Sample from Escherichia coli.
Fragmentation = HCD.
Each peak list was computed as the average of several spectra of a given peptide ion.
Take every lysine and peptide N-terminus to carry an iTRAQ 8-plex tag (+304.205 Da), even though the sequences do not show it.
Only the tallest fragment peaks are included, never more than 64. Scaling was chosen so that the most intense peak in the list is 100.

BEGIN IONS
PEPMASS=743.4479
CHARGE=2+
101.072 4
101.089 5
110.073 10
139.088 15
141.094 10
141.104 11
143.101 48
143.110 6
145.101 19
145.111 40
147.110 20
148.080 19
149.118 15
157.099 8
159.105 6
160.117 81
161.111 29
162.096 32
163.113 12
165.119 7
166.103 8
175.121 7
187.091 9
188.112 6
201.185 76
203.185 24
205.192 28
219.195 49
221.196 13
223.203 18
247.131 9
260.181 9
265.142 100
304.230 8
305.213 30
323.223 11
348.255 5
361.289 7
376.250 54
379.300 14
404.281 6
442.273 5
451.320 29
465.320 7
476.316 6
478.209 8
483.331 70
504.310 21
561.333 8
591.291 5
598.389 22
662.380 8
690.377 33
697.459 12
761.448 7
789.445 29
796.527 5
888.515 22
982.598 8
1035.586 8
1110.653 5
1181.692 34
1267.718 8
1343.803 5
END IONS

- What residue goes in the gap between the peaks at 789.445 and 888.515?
  Observed 99.070, residue mass 99.068, matched to valine (V).

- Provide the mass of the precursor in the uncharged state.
  1484.881 Da, obtained as 2 × (m/z − 1.00728).

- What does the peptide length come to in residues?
  Peptide length = 8 residues.

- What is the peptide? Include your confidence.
  AQGEVVFK (prob. 99%)

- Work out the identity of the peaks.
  {"Imm-Q": 101.072, "intact tag": 305.213, "a1": 348.255, "b1": 376.250, "y1": 451.320, "a2": 476.316, "b2": 504.310, "b3": 561.333, "y2": 598.389, "a4": 662.380, "b4": 690.377, "y3": 697.459, "a5": 761.448, "b5": 789.445, "y4": 796.527, "b6": 888.515, "y6": 982.598, "b7": 1035.586, "y7": 1110.653}

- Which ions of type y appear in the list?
  y1, y2, y3, y4, y6 and y7.